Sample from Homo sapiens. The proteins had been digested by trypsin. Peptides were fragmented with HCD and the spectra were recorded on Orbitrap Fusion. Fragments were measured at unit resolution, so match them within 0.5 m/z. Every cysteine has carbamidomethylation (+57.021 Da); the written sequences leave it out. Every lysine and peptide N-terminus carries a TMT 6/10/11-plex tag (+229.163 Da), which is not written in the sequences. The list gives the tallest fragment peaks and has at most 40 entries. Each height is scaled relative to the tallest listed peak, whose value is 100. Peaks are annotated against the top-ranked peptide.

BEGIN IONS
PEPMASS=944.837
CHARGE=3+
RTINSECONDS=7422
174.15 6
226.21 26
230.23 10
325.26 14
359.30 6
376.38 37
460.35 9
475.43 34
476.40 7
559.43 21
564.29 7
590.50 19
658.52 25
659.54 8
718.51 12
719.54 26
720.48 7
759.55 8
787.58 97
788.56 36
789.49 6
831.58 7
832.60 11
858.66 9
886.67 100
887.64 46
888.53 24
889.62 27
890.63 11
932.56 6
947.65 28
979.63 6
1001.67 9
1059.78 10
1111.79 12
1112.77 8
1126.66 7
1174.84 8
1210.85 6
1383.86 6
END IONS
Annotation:
376.38: y1
475.43: y2
590.50: y3
719.54: y4
832.60: y5
889.62: y6
1059.78: y8
1174.84: y9
359.30: b1
460.35: b2
559.43: b3
658.52: b4
787.58: b5
886.67: b6
1111.79: b8
1210.85: b9
759.55: a5
858.66: a6
476.40: y2 iso1
659.54: b4 iso1
720.48: y4 iso1
788.56: b5 iso1
890.63: y6 iso1
1112.77: b8 iso1
Assignment: ETVVEVPQVTW[+31.9898]EDIGGLEDVK [good, 85%]
PTMs: dioxidation on W11
Chemical formula: C120[13C]8H204N26[15N]2O43
Calculated monoisotopic mass: 2831.4846 Da
Share of listed intensity explained: 71%
Cleavages seen: 16 of 20
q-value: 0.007
Protein match: Transitional endoplasmic reticulum ATPase (VCP, P55072)
Residues: 466-486
Species: Homo sapiens